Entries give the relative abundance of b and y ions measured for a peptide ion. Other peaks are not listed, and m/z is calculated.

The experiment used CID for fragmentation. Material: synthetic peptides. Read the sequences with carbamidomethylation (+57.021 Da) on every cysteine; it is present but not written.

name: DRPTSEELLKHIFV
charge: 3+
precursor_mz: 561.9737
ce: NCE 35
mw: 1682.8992
MZ: [1214.678, 1169.616, 1127.646, 1041.521, 998.603, 928.437, 869.561, 815.353, 783.917, 756.477, 710.383, 706.893, 686.310, 658.366, 653.841, 643.393, 585.312, 557.268, 521.264, 515.298, 499.805, 470.236, 464.722, 435.284, 408.180, 378.239, 369.188, 343.659, 322.200, 279.138, 272.135, 265.155, 258.152, 185.098]
I: [1, 2, 1, 6, 1, 12, 3, 23, 18, 10, 100, 2, 15, 2, 24, 12, 1, 1, 6, 5, 9, 4, 20, 7, 6, 2, 1, 1, 1, 1, 4, 21, 1, 1]
label: ["y10", "b10", "y9", "b9", "y8", "b8", "y7", "b7", "b13²⁺", "y6", "b12²⁺", "y12²⁺", "b6", "y11²⁺", "b11²⁺", "y5", "b10²⁺", "b5", "b9²⁺", "y4", "y8²⁺", "b4", "b8²⁺", "y7²⁺", "b7²⁺", "y3", "b3", "b6²⁺", "y5²⁺", "b5²⁺", "b2", "y2", "y4²⁺", "b3²⁺"]

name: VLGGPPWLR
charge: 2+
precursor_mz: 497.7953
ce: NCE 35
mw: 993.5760
MZ: [895.515, 820.472, 782.431, 725.409, 707.388, 668.388, 571.335, 521.308, 474.282, 448.261, 424.255, 391.719, 363.208, 334.698, 327.203, 288.203, 286.171, 270.181, 213.160, 175.119]
I: [3, 2, 100, 6, 1, 20, 2, 1, 2, 12, 1, 7, 3, 8, 8, 1, 1, 3, 21, 2]
label: ["y8", "b8", "y7", "y6", "b7", "y5", "y4", "b6", "y3", "y8²⁺", "b5", "y7²⁺", "y6²⁺", "y5²⁺", "b4", "y2", "y4²⁺", "b3", "b2", "y1"]

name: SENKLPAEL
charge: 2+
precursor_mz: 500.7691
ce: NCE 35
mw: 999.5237
MZ: [869.436, 784.456, 740.394, 670.413, 669.357, 572.304, 542.318, 459.220, 457.253, 435.222, 429.234, 392.732, 335.710, 335.182, 332.182, 331.125, 261.145, 230.114, 217.082]
I: [30, 36, 24, 5, 5, 49, 13, 21, 3, 100, 65, 1, 1, 1, 3, 3, 6, 2, 15]
label: ["b8", "y7", "b7", "y6", "b6", "b5", "y5", "b4", "y8²⁺", "b8²⁺", "y4", "y7²⁺", "y6²⁺", "b6²⁺", "y3", "b3", "y2", "b4²⁺", "b2"]

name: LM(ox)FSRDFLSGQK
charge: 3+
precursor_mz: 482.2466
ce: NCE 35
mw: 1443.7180
MZ: [1170.561, 1113.540, 1026.508, 913.424, 794.404, 766.355, 679.377, 666.324, 651.328, 592.807, 585.784, 557.273, 532.309, 519.272, 513.758, 475.756, 457.215, 419.225, 408.195, 397.706, 383.681, 340.192, 332.193, 326.168, 275.171, 266.658, 261.127, 210.116, 147.113]
I: [1, 1, 1, 3, 1, 2, 2, 42, 1, 100, 2, 2, 8, 11, 4, 6, 8, 16, 2, 1, 3, 2, 3, 2, 1, 1, 10, 1, 1]
label: ["b10", "b9", "b8", "b7", "y7", "b6", "y6", "y11²⁺", "b5", "y10²⁺", "b10²⁺", "b9²⁺", "y5", "y9²⁺", "b8²⁺", "y8²⁺", "b7²⁺", "y4", "b3", "y7²⁺", "b6²⁺", "y6²⁺", "y3", "b5²⁺", "y2", "y5²⁺", "b2", "y4²⁺", "y1"]

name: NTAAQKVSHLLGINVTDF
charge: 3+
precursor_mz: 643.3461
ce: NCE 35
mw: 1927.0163
MZ: [1546.870, 1333.759, 1314.705, 1220.675, 1215.637, 1163.653, 1128.605, 1050.569, 991.546, 937.485, 881.976, 878.462, 856.970, 824.462, 821.452, 800.426, 785.933, 773.939, 765.378, 724.404, 713.394, 708.356, 667.383, 614.326, 610.841, 608.322, 595.272, 582.330, 525.788, 486.231, 481.229, 469.246, 400.717, 382.161, 358.172, 357.201, 287.135, 281.113, 216.098]
I: [1, 1, 1, 1, 1, 1, 1, 1, 1, 1, 100, 1, 4, 26, 4, 1, 1, 44, 6, 9, 1, 1, 13, 1, 1, 1, 5, 23, 1, 1, 1, 1, 1, 5, 1, 1, 1, 8, 1]
label: ["b15", "b13", "y12", "b12", "y11", "b11", "y10", "b10", "y9", "b9", "b17²⁺", "y8", "y16²⁺", "b16²⁺", "y15²⁺", "b8", "y14²⁺", "b15²⁺", "y7", "b14²⁺", "b7", "y6", "b13²⁺", "b6", "b12²⁺", "y11²⁺", "y5", "b11²⁺", "b10²⁺", "b5", "y4", "b9²⁺", "b8²⁺", "y3", "b4", "b7²⁺", "b3", "y2", "b2"]

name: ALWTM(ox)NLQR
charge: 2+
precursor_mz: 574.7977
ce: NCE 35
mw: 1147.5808
MZ: [1077.551, 974.476, 964.467, 846.418, 778.388, 733.334, 677.340, 619.291, 539.279, 530.305, 482.737, 472.255, 416.262, 389.697, 371.208, 339.174, 303.178, 185.128, 175.119]
I: [1, 11, 14, 7, 24, 1, 10, 5, 7, 13, 100, 4, 4, 1, 5, 1, 12, 3, 6]
label: ["y8", "b8", "y7", "b7", "y6", "b6", "y5", "b5", "y8²⁺", "y4", "y7²⁺", "b4", "y3", "y6²⁺", "b3", "y5²⁺", "y2", "b2", "y1"]

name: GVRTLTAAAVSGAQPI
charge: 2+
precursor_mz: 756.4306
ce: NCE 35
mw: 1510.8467
MZ: [1380.759, 1355.764, 1283.707, 1199.663, 1155.648, 1098.615, 1084.611, 1027.589, 985.531, 940.557, 884.484, 841.489, 813.446, 770.452, 742.409, 727.920, 699.415, 690.883, 678.386, 671.372, 642.357, 628.378, 578.328, 572.304, 542.809, 527.330, 514.298, 485.272, 470.782, 428.250, 421.248, 414.246, 357.213, 313.198, 229.155]
I: [1, 1, 100, 1, 19, 1, 3, 17, 3, 67, 4, 22, 7, 19, 10, 7, 13, 10, 3, 13, 15, 7, 9, 25, 1, 6, 6, 3, 2, 2, 1, 1, 4, 1, 22]
label: ["b15", "y14", "b14", "y13", "b13", "y12", "b12", "b11", "y11", "b10", "y10", "b9", "y9", "b8", "y8", "y15²⁺", "b7", "b15²⁺", "y14²⁺", "y7", "b14²⁺", "b6", "b13²⁺", "y6", "b12²⁺", "b5", "b11²⁺", "y5", "b10²⁺", "y4", "b9²⁺", "b4", "y3", "b3", "y2"]